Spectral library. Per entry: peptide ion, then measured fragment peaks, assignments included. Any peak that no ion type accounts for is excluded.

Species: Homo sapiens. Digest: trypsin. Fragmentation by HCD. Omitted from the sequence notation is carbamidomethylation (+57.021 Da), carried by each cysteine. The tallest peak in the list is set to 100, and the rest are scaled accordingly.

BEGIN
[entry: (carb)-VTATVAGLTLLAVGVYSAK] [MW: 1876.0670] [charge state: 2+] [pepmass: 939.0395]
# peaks
129.102|7.1 (y1-H2O), 130.086|6.5 (y1-NH3), 136.076|12.4 (imm(Y)), 147.113|9.1 (y1),
226.119|12.7 (b2-H2O), 244.127|9.3 (b2), 297.155|16.7 (b3-H2O), 305.179|12.8 (y3),
315.164|18.6 (b3), 398.202|89.5 (b4-H2O), 416.213|14.5 (b4), 468.242|34.5 (y4),
497.270|100.0 (b5-H2O), 515.273|18.4 (b5), 586.313|21.6 (b6), 624.333|20.7 (y6),
643.340|21.6 (b7), 723.406|21.3 (y7), 756.416|15.9 (b8), 794.438|64.0 (y8),
839.460|13.1 (b9-H2O), 907.521|36.2 (y9), 952.535|14.3 (b10-H2O), 1121.661|16.9 (y11),
1291.757|54.9 (y13), 1362.793|61.9 (y14)
END
Confidence in the match: 0.99

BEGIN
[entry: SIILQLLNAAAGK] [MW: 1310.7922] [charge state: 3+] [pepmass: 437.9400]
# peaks
129.102|22.9 (y1-H2O), 130.086|3.3 (y1-NH3), 147.113|19.7 (y1), 158.092|3.9 (int(NA-CO)),
173.128|100.0 (a2), 186.087|8.2 (int(NA)), 199.180|29.9 (int(II-CO)), 201.123|33.4 (b2),
204.134|20.7 (y2), 227.174|16.6 (int(II)), 228.135|3.7 (int(LN)), 242.149|18.8 (int(LQ)),
257.123|21.2 (int(NAA)), 275.170|39.3 (y3), 296.197|9.1 (b3-H2O), 314.206|36.3 (b3),
346.207|29.3 (y4), 355.232|26.1 (int(ILQ)), 417.243|22.4 (y5), 427.289|19.4 (b4),
514.256|9.5 (y6-NH3), 531.288|65.8 (y6), 644.371|19.3 (y7), 757.455|9.5 (y8),
885.511|17.4 (y9)
END
Confidence in the match: 0.90

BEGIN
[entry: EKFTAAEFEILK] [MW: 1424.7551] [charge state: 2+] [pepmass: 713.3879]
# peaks
120.081|8.6 (imm(F)), 129.103|82.8 (y1-H2O), 130.087|4.4 (y1-NH3), 147.113|17.7 (y1),
221.128|2.5 (int(FT-CO)), 240.135|88.0 (b2-H2O), 244.130|2.9 (int(TAA)), 249.125|3.2 (int(FT)),
258.146|18.8 (b2), 260.198|21.0 (y2), 277.119|4.5 (int(EF)), 348.156|2.4 (int(AEF)),
373.284|11.9 (y3), 387.207|18.4 (b3-H2O), 405.215|43.1 (b3), 477.201|4.4 (int(AEFE)),
488.254|10.5 (b4-H2O), 502.328|9.4 (y4), 506.262|3.1 (b4), 559.291|2.6 (b5-H2O),
577.297|3.1 (b5), 648.864|15.4 (y11(2+)), 649.389|20.5 (y5), 704.380|35.2 (precursor-H2O(2+)),
778.443|18.7 (y6), 849.474|51.7 (y7), 920.512|47.7 (y8), 1021.562|63.3 (y9),
1035.484|8.1 (b9-H2O), 1166.565|3.8 (b10), 1168.628|100.0 (y10)
END
Confidence in the match: 0.99